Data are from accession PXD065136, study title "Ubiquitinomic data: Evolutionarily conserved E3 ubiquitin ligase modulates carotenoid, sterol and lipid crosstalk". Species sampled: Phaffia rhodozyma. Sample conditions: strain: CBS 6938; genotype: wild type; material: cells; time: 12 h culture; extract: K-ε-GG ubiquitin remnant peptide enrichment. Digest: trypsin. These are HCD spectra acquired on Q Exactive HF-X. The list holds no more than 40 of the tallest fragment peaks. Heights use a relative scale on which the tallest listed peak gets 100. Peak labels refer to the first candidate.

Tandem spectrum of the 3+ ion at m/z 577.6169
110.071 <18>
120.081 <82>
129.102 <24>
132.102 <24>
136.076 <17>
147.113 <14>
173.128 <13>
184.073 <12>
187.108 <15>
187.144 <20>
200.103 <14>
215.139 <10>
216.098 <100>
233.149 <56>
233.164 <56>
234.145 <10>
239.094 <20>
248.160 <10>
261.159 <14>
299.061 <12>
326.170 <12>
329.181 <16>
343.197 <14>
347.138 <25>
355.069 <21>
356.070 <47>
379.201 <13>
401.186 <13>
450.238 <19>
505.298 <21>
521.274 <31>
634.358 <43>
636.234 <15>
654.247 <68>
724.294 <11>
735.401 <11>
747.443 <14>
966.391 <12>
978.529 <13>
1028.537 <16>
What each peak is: 147.11 y1 | 248.16 y2 | 379.20 y3 | 450.24 y4 | 521.27 y5 | 634.36 y6 | 747.44 y7 | 978.53 y10 | 654.25 b7 | 129.10 y1-H2O | 636.23 b7-H2O | 966.39 b11-H2O | 110.07 immonium H
Top hit: HAEDGSGVGSSIIAAMTK
Estimated probability: 99%
Modified residues: none
Calculated mass: 1729.8305 Da
Precursor error: -0.9 ppm
Explained intensity: 30%
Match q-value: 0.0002
Protein: Phosphotransferase (A0A0F7SS58)
Precursor neutral mass: 1729.829 Da
Stretches of unproven order: H1-G7, G9-S11